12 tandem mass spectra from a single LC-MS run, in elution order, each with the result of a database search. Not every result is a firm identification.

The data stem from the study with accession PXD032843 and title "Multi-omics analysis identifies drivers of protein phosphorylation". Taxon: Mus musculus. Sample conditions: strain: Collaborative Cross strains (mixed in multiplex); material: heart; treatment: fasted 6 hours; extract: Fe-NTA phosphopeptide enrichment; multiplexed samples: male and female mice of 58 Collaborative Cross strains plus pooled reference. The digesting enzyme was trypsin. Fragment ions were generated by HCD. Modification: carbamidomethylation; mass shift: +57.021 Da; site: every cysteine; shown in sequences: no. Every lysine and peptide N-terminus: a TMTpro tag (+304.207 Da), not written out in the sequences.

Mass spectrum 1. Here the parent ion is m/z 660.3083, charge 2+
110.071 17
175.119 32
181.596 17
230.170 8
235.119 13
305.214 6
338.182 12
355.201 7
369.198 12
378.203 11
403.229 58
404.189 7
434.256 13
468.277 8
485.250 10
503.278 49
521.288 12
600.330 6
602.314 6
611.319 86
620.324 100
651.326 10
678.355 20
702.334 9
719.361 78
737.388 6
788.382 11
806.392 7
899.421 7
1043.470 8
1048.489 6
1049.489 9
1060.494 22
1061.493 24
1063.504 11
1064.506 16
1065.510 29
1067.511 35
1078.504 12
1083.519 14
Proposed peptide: ES(+79.97)PHFYR (confidence 0.99)
Modified residues: phosphorylation on S2; Monoisotopic mass: 1318.6032 Da; Error: -0.9 ppm; Matched intensity: 44%
Interpreted peaks:
- 175.119: y(1)
- 338.182: y(2)
- 485.250: y(3)
- 719.361: y(5)
- 434.256: b(1)
- 702.334: y(5)-NH3
- 788.382: y(6)-H3PO4
- 503.278: b(2)-H3PO4
- 600.330: b(3)-H3PO4
- 737.388: b(4)-H3PO4
- 369.198: b(4)-H3PO4^2+
- 611.319: p-H3PO4^2+
- 235.119: internal PH
- 110.071: immonium H
- 305.214: intact tag

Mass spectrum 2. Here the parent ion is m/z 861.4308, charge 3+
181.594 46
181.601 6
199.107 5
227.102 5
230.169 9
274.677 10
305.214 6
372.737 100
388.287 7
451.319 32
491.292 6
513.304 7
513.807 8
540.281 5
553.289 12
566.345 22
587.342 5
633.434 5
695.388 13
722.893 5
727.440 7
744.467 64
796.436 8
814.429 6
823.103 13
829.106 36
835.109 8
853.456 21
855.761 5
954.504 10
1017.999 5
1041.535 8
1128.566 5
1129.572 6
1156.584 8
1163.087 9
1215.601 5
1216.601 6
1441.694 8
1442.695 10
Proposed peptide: SRLT(+79.97)PTTPESSSTGTEDK (confidence 0.95)
Modified residues: phosphorylation on T4; Monoisotopic mass: 2581.2770 Da; Error: -2.5 ppm; Matched intensity: 63%
Interpreted peaks:
- 451.319: y(1)
- 566.345: y(2)
- 695.388: y(3)
- 796.436: y(4)
- 853.456: y(5)
- 954.504: y(6)
- 1041.535: y(7)
- 1128.566: y(8)
- 1215.601: y(9)
- 1441.694: y(11)
- 274.677: b(2)^2+
- 744.467: b(4)-H3PO4
- 372.737: b(4)-H3PO4^2+
- 633.434: a(3)
- 855.761: p-NH3^3+
- 199.107: internal PT
- 227.102: internal PE
- 305.214: intact tag
- 1129.572: y(8) iso1
- 1216.601: y(9) iso1
- 1442.695: y(11) iso1

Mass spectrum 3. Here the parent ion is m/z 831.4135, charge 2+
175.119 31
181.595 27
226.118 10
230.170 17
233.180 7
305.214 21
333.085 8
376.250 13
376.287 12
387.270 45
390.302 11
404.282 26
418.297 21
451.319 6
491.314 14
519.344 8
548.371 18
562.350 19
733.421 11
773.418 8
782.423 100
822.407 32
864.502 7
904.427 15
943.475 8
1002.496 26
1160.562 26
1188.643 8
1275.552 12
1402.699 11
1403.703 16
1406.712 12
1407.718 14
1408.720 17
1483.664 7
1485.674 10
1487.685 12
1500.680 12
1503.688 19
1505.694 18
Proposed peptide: VSAPPS(+79.97)AASTFSR (confidence 0.30); VSAPPSAAS(+79.97)TFSR (confidence 0.25); VSAPPSAASTFS(+79.97)R (confidence 0.20); VSAPPSAAST(+79.97)FSR (confidence 0.10)
Positional isomers that this scan does not fully resolve.
Interpreted peaks for the first candidate:
- 175.119: y(1)
- 404.282: b(1)
- 491.314: b(2)
- 562.350: b(3)
- 1002.496: y(10)-H3PO4
- 1160.562: y(12)-H3PO4
- 376.287: a(1)
- 782.423: p-H3PO4^2+
- 822.407: p-H2O^2+
- 305.214: intact tag

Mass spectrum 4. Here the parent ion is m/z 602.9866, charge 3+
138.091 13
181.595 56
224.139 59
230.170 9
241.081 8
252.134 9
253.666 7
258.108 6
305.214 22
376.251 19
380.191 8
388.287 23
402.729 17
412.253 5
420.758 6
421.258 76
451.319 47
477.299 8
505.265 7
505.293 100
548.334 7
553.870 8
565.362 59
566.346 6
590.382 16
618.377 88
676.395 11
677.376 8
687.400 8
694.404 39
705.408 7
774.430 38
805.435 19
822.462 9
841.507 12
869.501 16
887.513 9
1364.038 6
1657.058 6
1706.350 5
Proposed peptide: AEISS(+79.97)IQENK (confidence 0.95); AEIS(+79.97)SIQENK (confidence 0.05)
Positional isomers that this scan does not fully resolve.
Modified residues: phosphorylation on S5; Monoisotopic mass: 1805.9421 Da; Error: -2.3 ppm; Matched intensity: 61%
Interpreted peaks for the first candidate:
- 451.319: y(1)
- 565.362: y(2)
- 694.404: y(3)
- 822.462: y(4)
- 376.251: b(1)
- 505.293: b(2)
- 618.377: b(3)
- 705.408: b(4)
- 548.334: y(2)-NH3
- 676.395: y(3)-H2O
- 677.376: y(3)-NH3
- 805.435: y(4)-NH3
- 402.729: y(4)-H2O^2+
- 687.400: b(4)-H2O
- 774.430: b(5)-H3PO4
- 887.513: b(6)-H3PO4
- 477.299: a(2)
- 590.382: a(3)
- 258.108: internal QE
- 305.214: intact tag

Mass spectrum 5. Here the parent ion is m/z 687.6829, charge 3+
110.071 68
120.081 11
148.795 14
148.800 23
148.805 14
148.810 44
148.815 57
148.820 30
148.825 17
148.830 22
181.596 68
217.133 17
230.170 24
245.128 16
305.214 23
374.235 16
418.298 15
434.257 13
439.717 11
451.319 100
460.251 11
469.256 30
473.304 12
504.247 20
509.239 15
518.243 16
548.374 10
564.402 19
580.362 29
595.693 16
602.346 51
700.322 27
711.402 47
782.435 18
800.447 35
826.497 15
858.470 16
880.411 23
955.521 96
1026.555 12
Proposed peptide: S(+79.97)VEPTHAPFMEK (confidence 0.99)
Modified residues: phosphorylation on S1; Monoisotopic mass: 2060.0299 Da; Error: -1.5 ppm; Matched intensity: 57%
Interpreted peaks:
- 451.319: y(1)
- 580.362: y(2)
- 711.402: y(3)
- 858.470: y(4)
- 955.521: y(5)
- 1026.555: y(6)
- 700.322: b(3)
- 518.243: b(6)^2+
- 473.304: b(2)-H3PO4
- 602.346: b(3)-H3PO4
- 800.447: b(5)-H3PO4
- 880.411: b(5)-H2O
- 469.256: b(6)-H3PO4^2+
- 509.239: b(6)-H2O^2+
- 217.133: internal PF-CO
- 245.128: internal PF
- 110.071: immonium H
- 120.081: immonium F
- 305.214: intact tag

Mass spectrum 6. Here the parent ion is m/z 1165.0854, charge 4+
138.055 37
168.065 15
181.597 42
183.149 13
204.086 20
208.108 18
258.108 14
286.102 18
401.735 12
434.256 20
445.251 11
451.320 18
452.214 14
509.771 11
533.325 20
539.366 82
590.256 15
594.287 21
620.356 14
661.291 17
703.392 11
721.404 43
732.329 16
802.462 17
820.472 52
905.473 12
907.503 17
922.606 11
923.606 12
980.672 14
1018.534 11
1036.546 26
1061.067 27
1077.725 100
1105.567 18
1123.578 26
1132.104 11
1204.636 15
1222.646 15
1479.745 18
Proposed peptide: EVSTVSESVQEPLSS(+79.97)PPQEAAPEEEQSQSEPPKK (confidence 0.70); EVSTVSESVQEPLS(+79.97)SPPQEAAPEEEQSQSEPPKK (confidence 0.20)
Positional isomers that this scan does not fully resolve.
Interpreted peaks for the first candidate:
- 451.320: y(1)
- 980.672: y(3)
- 1077.725: y(4)
- 539.366: y(4)^2+
- 1061.067: y(13)^2+
- 1132.104: y(15)^2+
- 905.473: y(19)^3+
- 434.256: b(1)
- 533.325: b(2)
- 620.356: b(3)
- 721.404: b(4)
- 820.472: b(5)
- 907.503: b(6)
- 1036.546: b(7)
- 1123.578: b(8)
- 1222.646: b(9)
- 1479.745: b(11)
- 703.392: b(4)-H2O
- 802.462: b(5)-H2O
- 1018.534: b(7)-H2O
- 1105.567: b(8)-H2O
- 1204.636: b(9)-H2O
- 258.108: internal QE
- 452.214: internal PPQE
- 594.287: internal PPQEAA

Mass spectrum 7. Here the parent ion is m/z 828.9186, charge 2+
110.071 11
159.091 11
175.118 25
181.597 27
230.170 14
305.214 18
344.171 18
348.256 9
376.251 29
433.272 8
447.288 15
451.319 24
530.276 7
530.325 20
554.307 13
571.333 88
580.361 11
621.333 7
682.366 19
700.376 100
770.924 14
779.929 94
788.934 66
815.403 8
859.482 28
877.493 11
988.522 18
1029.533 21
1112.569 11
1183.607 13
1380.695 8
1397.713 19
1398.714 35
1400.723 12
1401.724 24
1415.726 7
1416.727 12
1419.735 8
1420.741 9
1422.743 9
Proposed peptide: AAT(+79.97)TLDEPIWR (confidence 0.99)
Modified residues: phosphorylation on T3; Monoisotopic mass: 1655.8245 Da; Error: -1.1 ppm; Matched intensity: 62%
Interpreted peaks:
- 175.118: y(1)
- 571.333: y(4)
- 700.376: y(5)
- 815.403: y(6)
- 1029.533: y(8)
- 376.251: b(1)
- 447.288: b(2)
- 344.171: y(2)-NH3
- 554.307: y(4)-NH3
- 682.366: y(5)-H2O
- 1112.569: y(9)-H3PO4
- 1183.607: y(10)-H3PO4
- 530.325: b(3)-H3PO4
- 859.482: b(6)-H3PO4
- 988.522: b(7)-H3PO4
- 348.256: a(1)
- 779.929: p-H3PO4^2+
- 159.091: immonium W
- 305.214: intact tag

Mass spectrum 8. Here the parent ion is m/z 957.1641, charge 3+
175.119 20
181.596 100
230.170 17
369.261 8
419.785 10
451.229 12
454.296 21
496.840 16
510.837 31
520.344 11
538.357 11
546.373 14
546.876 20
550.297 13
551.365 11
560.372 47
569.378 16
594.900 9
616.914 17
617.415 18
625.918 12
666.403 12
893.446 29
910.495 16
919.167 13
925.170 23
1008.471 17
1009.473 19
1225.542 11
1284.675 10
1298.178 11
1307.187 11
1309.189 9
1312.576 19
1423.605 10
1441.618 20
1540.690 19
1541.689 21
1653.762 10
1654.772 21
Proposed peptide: KTS(+79.97)LVIVESTDDQSQVFER (confidence 0.90)
Modified residues: phosphorylation on S3; Monoisotopic mass: 2868.4767 Da; Error: -2.2 ppm; Matched intensity: 37%
Interpreted peaks:
- 175.119: y(1)
- 451.229: y(3)
- 550.297: y(4)
- 893.446: y(7)
- 1008.471: y(8)
- 369.261: b(1)^2+
- 419.785: b(2)^2+
- 1423.605: y(12)-NH3
- 454.296: b(3)-H3PO4^2+
- 510.837: b(4)-H3PO4^2+
- 560.372: b(5)-H3PO4^2+
- 616.914: b(6)-H3PO4^2+
- 617.415: b(6)-H3PO4^2+ iso1
- 1009.473: y(8) iso1

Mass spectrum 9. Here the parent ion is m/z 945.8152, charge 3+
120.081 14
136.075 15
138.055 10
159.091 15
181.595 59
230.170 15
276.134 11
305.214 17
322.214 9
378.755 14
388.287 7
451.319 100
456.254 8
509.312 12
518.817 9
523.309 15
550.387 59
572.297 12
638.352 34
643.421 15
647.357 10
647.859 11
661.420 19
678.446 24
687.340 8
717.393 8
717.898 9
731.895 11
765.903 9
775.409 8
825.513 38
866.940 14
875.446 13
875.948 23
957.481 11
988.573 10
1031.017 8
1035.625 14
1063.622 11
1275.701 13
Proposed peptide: RLS(+79.97)LGSYPDWSSNYFQVK (confidence 0.99)
Modified residues: phosphorylation on S3; Monoisotopic mass: 2834.4290 Da; Error: -1.8 ppm; Matched intensity: 67%
Interpreted peaks:
- 451.319: y(1)
- 550.387: y(2)
- 678.446: y(3)
- 825.513: y(4)
- 988.573: y(5)
- 456.254: b(5)^2+
- 687.340: b(9)^2+
- 661.420: y(3)-NH3
- 643.421: b(3)-H3PO4
- 322.214: b(3)-H3PO4^2+
- 378.755: b(4)-H3PO4^2+
- 1063.622: b(7)-H3PO4
- 572.297: b(7)-H2O^2+
- 1275.701: b(9)-H3PO4
- 638.352: b(9)-H3PO4^2+
- 875.446: b(13)-H3PO4^2+
- 276.134: internal FQ
- 120.081: immonium F
- 136.075: immonium Y
- 159.091: immonium W
- 305.214: intact tag
- 875.948: b(13)-H3PO4^2+ iso1

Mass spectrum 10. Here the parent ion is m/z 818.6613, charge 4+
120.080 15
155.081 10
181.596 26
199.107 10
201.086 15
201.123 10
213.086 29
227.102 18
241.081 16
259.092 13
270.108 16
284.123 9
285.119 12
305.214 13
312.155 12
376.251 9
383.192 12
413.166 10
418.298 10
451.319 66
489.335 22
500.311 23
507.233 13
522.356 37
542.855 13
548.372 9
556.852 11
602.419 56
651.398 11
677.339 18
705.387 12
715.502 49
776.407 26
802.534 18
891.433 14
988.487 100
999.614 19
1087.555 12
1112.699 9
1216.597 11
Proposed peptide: ALLLSQS(+79.97)LAEGCVESLEVPDVAVSNMR (confidence 0.90); ALLLS(+79.97)QSLAEGCVESLEVPDVAVSNMR (confidence 0.10)
Positional isomers that this scan does not fully resolve.
Modified residues: phosphorylation on S7; Monoisotopic mass: 3270.6202 Da; Error: -1.2 ppm; Matched intensity: 57%
Interpreted peaks for the first candidate:
- 507.233: y(4)
- 677.339: y(6)
- 776.407: y(7)
- 891.433: y(8)
- 988.487: y(9)
- 1087.555: y(10)
- 1216.597: y(11)
- 376.251: b(1)
- 489.335: b(2)
- 602.419: b(3)
- 715.502: b(4)
- 802.534: b(5)
- 999.614: b(7)-H3PO4
- 1112.699: b(8)-H3PO4
- 201.086: internal AE
- 201.123: internal LS
- 213.086: internal PD
- 312.155: internal VPD
- 383.192: internal PDVA
- 305.214: intact tag

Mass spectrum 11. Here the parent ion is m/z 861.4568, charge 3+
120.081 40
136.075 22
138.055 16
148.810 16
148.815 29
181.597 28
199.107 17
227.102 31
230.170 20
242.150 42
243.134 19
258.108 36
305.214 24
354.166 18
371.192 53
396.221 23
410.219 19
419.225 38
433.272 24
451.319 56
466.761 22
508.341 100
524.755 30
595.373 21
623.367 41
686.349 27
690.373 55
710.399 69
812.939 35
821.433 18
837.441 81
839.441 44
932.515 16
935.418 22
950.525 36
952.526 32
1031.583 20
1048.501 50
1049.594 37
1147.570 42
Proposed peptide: QS(+79.97)TSFLVLQEILESDGK (confidence 0.50); QST(+79.97)SFLVLQEILESDGK (confidence 0.30); QSTS(+79.97)FLVLQEILESDGK (confidence 0.20)
Positional isomers that this scan does not fully resolve.
Interpreted peaks for the first candidate:
- 451.319: y(1)
- 508.341: y(2)
- 623.367: y(3)
- 710.399: y(4)
- 839.441: y(5)
- 952.526: y(6)
- 433.272: b(1)
- 935.418: b(5)
- 1048.501: b(6)
- 1147.570: b(7)
- 821.433: y(5)-H2O
- 932.515: y(14)-H2O^2+
- 690.373: b(4)-H3PO4
- 837.441: b(5)-H3PO4
- 950.525: b(6)-H3PO4
- 1049.594: b(7)-H3PO4
- 242.150: internal LQ
- 243.134: internal EI
- 258.108: internal QE
- 371.192: internal LQE
- 120.081: immonium F
- 305.214: intact tag

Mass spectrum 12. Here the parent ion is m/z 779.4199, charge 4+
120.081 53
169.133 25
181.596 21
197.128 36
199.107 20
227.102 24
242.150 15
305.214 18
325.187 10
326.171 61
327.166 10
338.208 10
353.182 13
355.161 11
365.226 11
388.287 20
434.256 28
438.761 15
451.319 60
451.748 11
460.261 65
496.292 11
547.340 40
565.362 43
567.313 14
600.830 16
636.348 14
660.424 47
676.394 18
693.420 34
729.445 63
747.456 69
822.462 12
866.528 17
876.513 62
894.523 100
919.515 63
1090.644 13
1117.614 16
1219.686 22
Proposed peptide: ELLSFPVEIQITAAT(+79.97)PTPEQNK (confidence 0.98)
Modified residues: phosphorylation on T15; Monoisotopic mass: 3113.6547 Da; Error: -1.3 ppm; Matched intensity: 90%
Interpreted peaks:
- 451.319: y(1)
- 565.362: y(2)
- 693.420: y(3)
- 822.462: y(4)
- 919.515: y(5)
- 460.261: y(5)^2+
- 1117.614: y(7)
- 434.256: b(1)
- 547.340: b(2)
- 660.424: b(3)
- 747.456: b(4)
- 894.523: b(5)
- 1090.644: b(7)
- 1219.686: b(8)
- 676.394: y(3)-NH3
- 451.748: y(5)-NH3^2+
- 600.830: y(8)-H3PO4^2+
- 636.348: y(9)-H3PO4^2+
- 729.445: b(4)-H2O
- 876.513: b(5)-H2O
- 866.528: a(5)
- 169.133: internal PV-CO
- 197.128: internal PV
- 199.107: internal PT
- 227.102: internal PE
- 242.150: internal IQ
- 326.171: internal PVE
- 355.161: internal PEQ
- 567.313: internal PVEIQ
- 120.081: immonium F
- 305.214: intact tag